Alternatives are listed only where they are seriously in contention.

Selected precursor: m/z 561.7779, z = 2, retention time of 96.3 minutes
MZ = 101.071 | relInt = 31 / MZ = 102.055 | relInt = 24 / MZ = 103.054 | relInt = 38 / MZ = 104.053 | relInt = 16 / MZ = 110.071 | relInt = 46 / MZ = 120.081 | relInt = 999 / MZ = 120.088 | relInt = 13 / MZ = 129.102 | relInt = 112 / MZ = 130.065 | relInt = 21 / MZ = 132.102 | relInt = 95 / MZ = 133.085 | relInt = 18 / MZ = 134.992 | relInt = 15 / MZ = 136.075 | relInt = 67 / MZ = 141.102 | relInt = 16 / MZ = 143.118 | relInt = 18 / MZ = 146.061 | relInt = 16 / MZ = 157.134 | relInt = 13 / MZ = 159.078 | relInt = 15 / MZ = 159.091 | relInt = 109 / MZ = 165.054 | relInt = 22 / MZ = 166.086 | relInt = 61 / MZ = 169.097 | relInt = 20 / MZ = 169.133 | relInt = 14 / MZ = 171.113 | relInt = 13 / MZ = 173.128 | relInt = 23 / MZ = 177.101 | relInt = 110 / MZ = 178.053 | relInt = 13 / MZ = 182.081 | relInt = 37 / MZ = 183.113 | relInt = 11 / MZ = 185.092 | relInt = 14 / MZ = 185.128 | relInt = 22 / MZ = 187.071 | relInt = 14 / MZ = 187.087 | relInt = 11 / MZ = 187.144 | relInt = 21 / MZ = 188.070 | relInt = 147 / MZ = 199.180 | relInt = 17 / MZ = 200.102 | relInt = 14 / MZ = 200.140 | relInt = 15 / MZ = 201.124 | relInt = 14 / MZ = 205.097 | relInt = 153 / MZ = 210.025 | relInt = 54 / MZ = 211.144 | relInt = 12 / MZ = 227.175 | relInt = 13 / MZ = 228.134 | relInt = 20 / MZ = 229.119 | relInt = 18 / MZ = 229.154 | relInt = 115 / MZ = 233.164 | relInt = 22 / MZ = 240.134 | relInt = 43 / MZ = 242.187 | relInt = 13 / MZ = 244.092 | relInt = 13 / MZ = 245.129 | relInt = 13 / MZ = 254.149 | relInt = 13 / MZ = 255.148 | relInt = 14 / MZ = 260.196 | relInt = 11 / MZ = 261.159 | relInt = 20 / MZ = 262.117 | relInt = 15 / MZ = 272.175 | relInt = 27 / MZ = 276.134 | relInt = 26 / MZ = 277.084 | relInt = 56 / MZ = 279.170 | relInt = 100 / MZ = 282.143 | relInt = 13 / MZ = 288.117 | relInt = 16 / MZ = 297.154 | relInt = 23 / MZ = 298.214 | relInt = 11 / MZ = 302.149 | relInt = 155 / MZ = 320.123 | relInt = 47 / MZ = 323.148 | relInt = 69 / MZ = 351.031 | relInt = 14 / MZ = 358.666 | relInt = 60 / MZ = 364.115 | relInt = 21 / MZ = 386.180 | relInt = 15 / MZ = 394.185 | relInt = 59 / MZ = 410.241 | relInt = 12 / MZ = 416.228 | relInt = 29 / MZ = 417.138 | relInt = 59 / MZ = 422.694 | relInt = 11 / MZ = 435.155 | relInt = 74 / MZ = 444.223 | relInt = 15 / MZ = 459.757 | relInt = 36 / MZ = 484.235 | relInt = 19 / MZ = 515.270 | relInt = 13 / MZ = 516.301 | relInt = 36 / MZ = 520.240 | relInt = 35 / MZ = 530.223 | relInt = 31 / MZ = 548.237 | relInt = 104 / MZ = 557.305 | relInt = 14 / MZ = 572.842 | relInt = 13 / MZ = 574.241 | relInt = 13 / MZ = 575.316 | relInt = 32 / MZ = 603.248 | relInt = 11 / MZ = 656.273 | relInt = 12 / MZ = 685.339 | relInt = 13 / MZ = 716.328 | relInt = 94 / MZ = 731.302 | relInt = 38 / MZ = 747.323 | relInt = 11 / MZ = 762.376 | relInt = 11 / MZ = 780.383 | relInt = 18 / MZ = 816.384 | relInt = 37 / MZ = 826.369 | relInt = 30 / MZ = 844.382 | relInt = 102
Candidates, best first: {"M(+15.99)ESALPAAGFL": "confident, 99%"}
Mods: oxidation on M1
Elemental formula: C50H79N11O16S
Precursor error: -1.3 ppm
Explained intensity: 54%
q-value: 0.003
Observed mass: 1121.541 Da
Order taken from the database: M1-E2, P6-A7, A8-G9
Identified fragments: immonium E = 102.06 | immonium M = 104.05 | immonium F = 120.08 | y1 = 132.10 | int. PA-CO = 141.10 | int. AL-CO = 157.13 | int. SA = 159.08 | int. PA = 169.10 | int. GF-CO = 177.10 | int. AL = 185.13 | int. AAG = 200.10 | int. GF = 205.10 | int. LP = 211.14 | int. PAA = 240.13 | y2-H2O = 261.16 | int. AGF = 276.13 | b2 = 277.08 | y2 = 279.17 | int. ESA = 288.12 | int. PAAG = 297.15 | b3 = 364.12 | b4-H2O = 417.14 | b4 = 435.16 | int. PAAGF = 444.22 | a5 = 520.24 | b5-H2O = 530.22 | b5 = 548.24 | y6 = 575.32 | b7 = 716.33 | b9-CH4SO = 780.38 | b9-H2O = 826.37 | b9 = 844.38

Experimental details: Sample origin: Homo sapiens. Experimental condition: material: prefrontal cortex, sarkosyl-insoluble filament extract; clinical group: FTLD-TDP type C; extract: sarkosyl-insoluble, chymotrypsin digest; fraction: 2. enzyme=chymotrypsin. Fragmentation: HCD; instrument: Q Exactive Plus.